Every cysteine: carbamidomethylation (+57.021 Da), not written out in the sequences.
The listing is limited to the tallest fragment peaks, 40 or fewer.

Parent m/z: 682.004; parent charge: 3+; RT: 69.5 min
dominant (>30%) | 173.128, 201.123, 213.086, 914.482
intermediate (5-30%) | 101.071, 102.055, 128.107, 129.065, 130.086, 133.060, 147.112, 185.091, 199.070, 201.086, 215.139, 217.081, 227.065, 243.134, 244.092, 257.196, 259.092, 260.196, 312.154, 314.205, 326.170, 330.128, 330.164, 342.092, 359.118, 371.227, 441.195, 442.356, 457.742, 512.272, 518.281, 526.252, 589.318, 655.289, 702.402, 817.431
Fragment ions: 147.11 (y1 +K); 260.20 (y2 +I); 518.28 (y4 +EE); 589.32 (y5 +A); 702.40 (y6 +L); 817.43 (y7 +D); 914.48 (y8 +P); 457.74 (y8(2+)); 201.12 (b2 +SI); 314.21 (b3 +I); 130.09 (y1-NH3); 371.23 (y3-H2O); 512.27 (b5-H2O); 173.13 (a2); 185.09 (int. DP-CO); 199.07 (int. ES-H2O); 201.09 (int. AE); 213.09 (int. DP); 215.14 (int. IE-CO); 217.08 (int. ES); 243.13 (int. IE); 244.09 (int. DQ); 259.09 (int. EE); 312.15 (int. IES-H2O); 326.17 (int. PDL); 330.13 (int. AEE); 330.16 (int. IES); 359.12 (int. DQD); 441.20 (int. DPDL); 526.25 (int. PDLAE); 655.29 (int. PDLAEE); 101.07 (imm(Q)); 102.06 (imm(E))
Sequence: SIIESLEDQDPDLAEEIK, probability 99%
Chemical formula: C87H142N20O36; Theoretical neutral mass: 2042.9896 Da; Intensity explained: 91%; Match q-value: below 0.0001; Precursor neutral mass: 2042.990 Da; Order taken from the database: S1-I2, E4-D10

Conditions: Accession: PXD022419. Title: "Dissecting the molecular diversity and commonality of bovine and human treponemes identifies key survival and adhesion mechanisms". Sample details: material: cell pellet. Digestion: trypsin. Instrument for these spectra: Q Exactive.